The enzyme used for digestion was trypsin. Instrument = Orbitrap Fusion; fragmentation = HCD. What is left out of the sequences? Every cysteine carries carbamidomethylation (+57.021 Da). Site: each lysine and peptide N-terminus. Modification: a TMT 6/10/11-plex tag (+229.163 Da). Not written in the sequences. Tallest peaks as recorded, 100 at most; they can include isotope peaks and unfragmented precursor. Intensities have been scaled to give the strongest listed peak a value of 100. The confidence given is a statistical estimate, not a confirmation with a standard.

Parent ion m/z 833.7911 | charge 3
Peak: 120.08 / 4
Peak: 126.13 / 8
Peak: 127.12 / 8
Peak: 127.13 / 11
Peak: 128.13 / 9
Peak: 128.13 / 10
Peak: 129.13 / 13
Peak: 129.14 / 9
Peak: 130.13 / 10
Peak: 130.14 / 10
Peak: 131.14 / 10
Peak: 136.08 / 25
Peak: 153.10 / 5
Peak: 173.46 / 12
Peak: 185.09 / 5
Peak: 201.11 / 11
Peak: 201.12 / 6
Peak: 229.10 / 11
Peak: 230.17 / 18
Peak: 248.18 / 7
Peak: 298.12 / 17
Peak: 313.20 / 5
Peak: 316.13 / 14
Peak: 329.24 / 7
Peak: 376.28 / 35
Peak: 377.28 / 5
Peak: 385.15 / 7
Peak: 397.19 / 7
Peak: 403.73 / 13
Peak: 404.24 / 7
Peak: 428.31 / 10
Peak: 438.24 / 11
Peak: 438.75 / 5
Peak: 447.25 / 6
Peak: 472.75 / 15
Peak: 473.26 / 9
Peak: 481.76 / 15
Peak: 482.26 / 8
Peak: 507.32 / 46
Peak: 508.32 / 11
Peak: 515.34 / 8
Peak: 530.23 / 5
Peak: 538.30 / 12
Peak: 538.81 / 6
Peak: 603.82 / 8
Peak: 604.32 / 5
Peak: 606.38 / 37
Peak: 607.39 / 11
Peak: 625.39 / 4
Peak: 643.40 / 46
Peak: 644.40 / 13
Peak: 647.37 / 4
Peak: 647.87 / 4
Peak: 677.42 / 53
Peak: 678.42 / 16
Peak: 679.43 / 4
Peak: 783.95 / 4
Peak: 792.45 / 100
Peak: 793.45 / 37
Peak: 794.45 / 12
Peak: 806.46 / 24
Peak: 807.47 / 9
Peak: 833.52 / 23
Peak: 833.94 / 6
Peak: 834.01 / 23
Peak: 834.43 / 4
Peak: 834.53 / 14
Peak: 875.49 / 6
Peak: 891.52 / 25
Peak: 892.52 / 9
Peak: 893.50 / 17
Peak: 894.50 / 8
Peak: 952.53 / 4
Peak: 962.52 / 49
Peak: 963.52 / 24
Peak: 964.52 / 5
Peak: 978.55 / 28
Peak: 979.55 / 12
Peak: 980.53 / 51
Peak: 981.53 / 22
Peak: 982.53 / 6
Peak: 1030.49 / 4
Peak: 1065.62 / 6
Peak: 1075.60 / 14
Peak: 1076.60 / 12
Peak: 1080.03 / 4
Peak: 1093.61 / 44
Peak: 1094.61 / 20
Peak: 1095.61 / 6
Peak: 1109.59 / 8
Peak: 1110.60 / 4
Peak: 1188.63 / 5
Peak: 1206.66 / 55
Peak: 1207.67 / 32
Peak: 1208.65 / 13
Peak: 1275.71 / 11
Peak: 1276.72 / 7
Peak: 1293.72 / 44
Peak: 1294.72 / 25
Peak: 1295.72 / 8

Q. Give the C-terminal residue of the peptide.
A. K, lysine.

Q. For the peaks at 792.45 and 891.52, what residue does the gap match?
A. With a residue mass of 99.07, valine (V) matches the gap of 99.07.

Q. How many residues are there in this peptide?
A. Its length is 19 residues.

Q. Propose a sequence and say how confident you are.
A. VVSQYSSLLSPMSVN[+0.9840]AVMK
Posterior probability: 99%

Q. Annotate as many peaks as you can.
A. 126.13 = tag reporter, 127.12 = tag reporter, 127.13 = tag reporter, 128.13 = tag reporter, 128.13 = tag reporter, 129.13 = tag reporter, 129.14 = tag reporter, 130.13 = tag reporter, 130.14 = tag reporter, 131.14 = tag reporter, 136.08 = immonium Y, 185.09 = internal SP, 201.11 = internal PM-CO, 201.12 = internal SL, 229.10 = internal PM, 230.17 = intact tag, 298.12 = internal SPM-H2O, 316.13 = internal SPM, 329.24 = b1, 376.28 = y1, 377.28 = y1 13C, 428.31 = b2, 507.32 = y2, 508.32 = y2 13C, 515.34 = b3, 530.23 = internal PMSVN[+0.9840], 603.82 = y9^2, 604.32 = y9^2 13C, 606.38 = y3, 607.39 = y3 13C, 625.39 = b4-H2O, 643.40 = b4, 644.40 = b4 13C, 677.42 = y4, 678.42 = y4 13C, 679.43 = y4 13C2, 792.45 = y5, 793.45 = y5 13C, 794.45 = y5 13C2, 806.46 = b5, 807.47 = b5 13C, 875.49 = b6-H2O, 891.52 = y6, 892.52 = y6 13C, 893.50 = b6, 894.50 = b6 13C, 952.53 = a7, 962.52 = b7-H2O, 963.52 = b7-H2O 13C, 964.52 = b7-H2O 13C2, 978.55 = y7, 979.55 = y7 13C, 980.53 = b7, 981.53 = b7 13C, 982.53 = b7 13C2, 1065.62 = a8, 1075.60 = b8-H2O, 1076.60 = b8-H2O 13C, 1093.61 = b8, 1094.61 = b8 13C, 1095.61 = b8 13C2, 1109.59 = y8, 1110.60 = y8 13C, 1188.63 = y9-H2O, 1275.71 = b10-H2O, 1276.72 = b10-H2O 13C, 1293.72 = b10, 1294.72 = b10 13C, 1295.72 = b10 13C2

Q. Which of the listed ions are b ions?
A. b1, b2, b3, b4, b5, b6, b7, b8 and b10.

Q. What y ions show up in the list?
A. y1, y2, y3, y4, y5, y6, y7, y8 and y9.

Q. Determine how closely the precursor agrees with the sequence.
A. Referenced to the computed m/z of 833.7916, the error is -0.6 ppm.